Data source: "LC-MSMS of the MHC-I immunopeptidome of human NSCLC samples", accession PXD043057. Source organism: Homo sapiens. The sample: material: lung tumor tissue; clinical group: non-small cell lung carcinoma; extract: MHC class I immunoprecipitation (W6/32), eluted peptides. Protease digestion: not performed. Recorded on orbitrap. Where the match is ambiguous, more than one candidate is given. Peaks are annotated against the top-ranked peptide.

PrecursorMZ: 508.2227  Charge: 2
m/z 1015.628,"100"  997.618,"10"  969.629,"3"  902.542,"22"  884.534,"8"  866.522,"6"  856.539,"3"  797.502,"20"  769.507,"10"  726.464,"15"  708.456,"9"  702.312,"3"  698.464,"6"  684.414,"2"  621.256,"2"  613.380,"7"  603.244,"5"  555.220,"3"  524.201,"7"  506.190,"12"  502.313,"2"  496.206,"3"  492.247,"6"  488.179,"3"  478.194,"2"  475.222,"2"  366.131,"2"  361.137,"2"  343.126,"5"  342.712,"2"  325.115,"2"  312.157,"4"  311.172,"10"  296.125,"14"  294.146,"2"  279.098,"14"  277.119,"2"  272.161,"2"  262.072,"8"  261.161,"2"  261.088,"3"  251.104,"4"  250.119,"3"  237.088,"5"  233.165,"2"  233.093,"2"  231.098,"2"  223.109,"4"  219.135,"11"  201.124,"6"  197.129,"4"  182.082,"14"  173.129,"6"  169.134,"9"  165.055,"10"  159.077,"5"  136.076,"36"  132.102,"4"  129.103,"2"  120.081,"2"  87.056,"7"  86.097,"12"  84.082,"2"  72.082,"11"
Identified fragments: 72.082 (immonium V), 87.056 (immonium N), 136.076 (immonium Y), 182.082 (y_1), 223.109 (a_2), 233.093 (b_2-H2O), 251.104 (b_2), 279.098 (y_2-NH3), 296.125 (y_2), 311.172 (int(PVN)), 361.137 (int(SDGT)), 366.131 (b_3), 475.222 (y_4-NH3), 492.247 (y_4), 496.206 (a_5), 506.190 (b_5-H2O), 524.201 (b_5), 603.244 (b_6-H2O), 621.256 (b_6), 702.312 (b_7-H2O)
Leading candidate: YSDGTPVNY
ID confidence: near certain, 99%
Matched intensity: 31%
Residues the ladder does not order: Y1-S2, G4-T5